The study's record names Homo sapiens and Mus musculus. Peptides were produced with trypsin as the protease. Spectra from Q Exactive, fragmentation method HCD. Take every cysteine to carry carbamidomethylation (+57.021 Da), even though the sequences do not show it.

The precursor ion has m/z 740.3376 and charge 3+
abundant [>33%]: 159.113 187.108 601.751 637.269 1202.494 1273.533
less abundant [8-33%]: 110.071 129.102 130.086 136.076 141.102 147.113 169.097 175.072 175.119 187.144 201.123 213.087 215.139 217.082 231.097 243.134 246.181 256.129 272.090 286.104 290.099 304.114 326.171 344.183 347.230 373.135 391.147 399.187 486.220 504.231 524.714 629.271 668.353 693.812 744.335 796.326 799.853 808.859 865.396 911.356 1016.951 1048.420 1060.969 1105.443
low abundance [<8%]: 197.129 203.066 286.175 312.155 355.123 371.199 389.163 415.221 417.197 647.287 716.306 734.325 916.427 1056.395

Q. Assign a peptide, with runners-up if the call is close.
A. VSSDTLETIAPGHDCCETVK
Confidence in the match: near certain

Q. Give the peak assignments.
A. 110.071 is H immonium; 129.102 is y1-H2O; 130.086 is y1-NH3; 147.113 is y1; 159.113 is a2; 169.097 is b2-H2O; 175.072 is internal SS; 187.108 is b2; 187.144 is internal TL-CO; 197.129 is internal TL-H2O; 201.123 is internal TV; 203.066 is internal SD; 213.087 is internal ET-H2O; 215.139 is internal TL; 217.082 is internal DT; 231.097 is internal ET; 243.134 is internal LE; 246.181 is y2; 256.129 is b3-H2O; 272.090 is internal SSD-H2O; 286.104 is internal SDT-H2O; 286.175 is internal TIA; 290.099 is internal SSD; 304.114 is internal SDT; 326.171 is internal TLE-H2O; 344.183 is internal TLE; 347.230 is y3; 389.163 is b4; 391.147 is internal SSDT; 415.221 is internal ETIA; 417.197 is internal SDTL; 524.714 is y8(2+); 601.751 is y10(2+); 637.269 is y11(2+); 693.812 is y12(2+); 744.335 is y13(2+); 796.326 is y6; 799.853 is y14-H2O(2+); 808.859 is y14(2+); 865.396 is y15(2+); 911.356 is y7; 1016.951 is y18(2+); 1048.420 is y8; 1105.443 is y9; 1202.494 is y10; 1273.533 is y11

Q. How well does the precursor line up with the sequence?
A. Computed m/z 740.3367, giving +1.2 ppm error.

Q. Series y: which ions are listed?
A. y1, y2, y3, y6, y7, y8, y9, y10, y11, y12, y13, y14, y15 and y18.

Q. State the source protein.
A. A-kinase anchor protein 13 (AKAP13, Q12802, Homo sapiens), residues 50 to 69; number of other genes with the same peptide: 1.